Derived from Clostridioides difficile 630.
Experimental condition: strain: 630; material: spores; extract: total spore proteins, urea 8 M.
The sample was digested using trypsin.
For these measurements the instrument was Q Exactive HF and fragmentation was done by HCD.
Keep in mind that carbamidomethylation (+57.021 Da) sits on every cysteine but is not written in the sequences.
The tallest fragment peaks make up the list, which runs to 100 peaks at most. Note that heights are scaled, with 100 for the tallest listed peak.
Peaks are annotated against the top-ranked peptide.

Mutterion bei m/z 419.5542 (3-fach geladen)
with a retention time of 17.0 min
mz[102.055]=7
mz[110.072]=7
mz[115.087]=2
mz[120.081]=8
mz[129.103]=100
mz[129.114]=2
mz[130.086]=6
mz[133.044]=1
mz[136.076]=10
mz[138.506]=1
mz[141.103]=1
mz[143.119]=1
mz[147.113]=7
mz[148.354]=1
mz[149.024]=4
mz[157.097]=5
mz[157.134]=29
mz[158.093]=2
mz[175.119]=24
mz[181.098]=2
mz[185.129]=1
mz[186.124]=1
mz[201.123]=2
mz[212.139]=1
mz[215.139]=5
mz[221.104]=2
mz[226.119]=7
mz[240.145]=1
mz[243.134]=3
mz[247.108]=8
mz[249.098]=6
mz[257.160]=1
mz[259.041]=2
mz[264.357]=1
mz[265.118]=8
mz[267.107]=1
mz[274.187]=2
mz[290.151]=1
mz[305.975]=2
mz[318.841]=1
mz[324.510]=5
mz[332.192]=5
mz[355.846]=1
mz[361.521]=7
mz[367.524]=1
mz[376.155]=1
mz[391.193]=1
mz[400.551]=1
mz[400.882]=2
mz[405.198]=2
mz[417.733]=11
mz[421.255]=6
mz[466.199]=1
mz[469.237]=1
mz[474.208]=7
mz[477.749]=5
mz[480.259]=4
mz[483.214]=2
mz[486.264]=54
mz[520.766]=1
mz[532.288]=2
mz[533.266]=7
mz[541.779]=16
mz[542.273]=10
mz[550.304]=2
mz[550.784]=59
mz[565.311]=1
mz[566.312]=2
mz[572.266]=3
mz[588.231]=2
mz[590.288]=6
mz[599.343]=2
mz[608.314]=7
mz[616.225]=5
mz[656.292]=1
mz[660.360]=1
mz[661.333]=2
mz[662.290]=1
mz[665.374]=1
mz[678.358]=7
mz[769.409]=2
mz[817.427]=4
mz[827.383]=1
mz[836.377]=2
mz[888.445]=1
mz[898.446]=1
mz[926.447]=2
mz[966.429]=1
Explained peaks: 102.055 E immonium, 110.072 H immonium, 120.081 F immonium, 129.103 a2, 129.114 R immonium, 157.097 b2, 158.093 y1-NH3, 175.119 y1, 249.098 int EH-H2O, 257.160 y2-NH3, 267.107 int EH, 274.187 y2, 290.151 b5++, 324.510 y7+++, 367.524 y8+++, 400.551 y9+++, 400.882 y9+++ iso1, 417.733 y6++, 421.255 y3, 477.749 y7-NH3++, 486.264 y7++, 532.288 y4-H2O, 533.266 y4-NH3, 541.779 b9++, 542.273 y8-NH3++, 550.304 y4, 550.784 y8++, 661.333 y5-NH3, 678.358 y5, 817.427 y6-NH3
Sequence: GVEHRQEFVR
How sure: 0.99
Formula: C54H85N19O16 | Calculated monoisotopic mass: 1255.6422 Da | Intensity explained: 66% | Bonds covered: 9 of 9 | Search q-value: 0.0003 | Protein match: UDP-N-acetylmuramoylalanine--D-glutamate ligase (murD, Q182Y7) | Protein positions: 310-319 | Precursor neutral mass: 1255.641 Da